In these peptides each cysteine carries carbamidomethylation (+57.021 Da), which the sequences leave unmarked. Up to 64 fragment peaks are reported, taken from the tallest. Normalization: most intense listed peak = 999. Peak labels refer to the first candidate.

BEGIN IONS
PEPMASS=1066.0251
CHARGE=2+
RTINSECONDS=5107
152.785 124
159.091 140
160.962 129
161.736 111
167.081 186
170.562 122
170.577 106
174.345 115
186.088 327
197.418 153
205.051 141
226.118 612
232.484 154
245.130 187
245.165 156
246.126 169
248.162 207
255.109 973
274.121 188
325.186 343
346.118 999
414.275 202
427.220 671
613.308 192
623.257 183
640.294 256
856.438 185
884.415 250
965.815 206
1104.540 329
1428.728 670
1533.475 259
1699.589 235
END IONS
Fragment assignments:
b2	186.09
y2	248.16
int. PQV	325.19
b3	346.12
int. PQVAED	640.29
y10	1104.54
y13	1428.73
First choice: NACLPFPQVAEDIDAELTK
Match probability: 90%
Chemical formula: C93H147N23O32S | Order not shown by the fragments: N1-A2, L4-F6, P7-V9, A10-L17, T18-K19

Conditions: The sample was taken from Madurella mycetomatis. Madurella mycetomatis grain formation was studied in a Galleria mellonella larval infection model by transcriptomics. Mycelia grown 7 days in iron-deplete medium, ground in liquid nitrogen, SDS lysis, FASP tryptic digest; 250 ng peptides on Dionex RSLCnano with Q Exactive, 2 h 13 min gradient, Top15 DDA; Proteome Discoverer search. Sample conditions: strain: MM55; material: mycelia; treatment: iron limitation; time: 7 days; medium: iron-deplete yeast nitrogen base with glucose and glutamine, pH 6.5; extract: SDS lysate, FASP tryptic digest. The peptides come from proteins digested with trypsin. Acquisition: HCD on Q Exactive.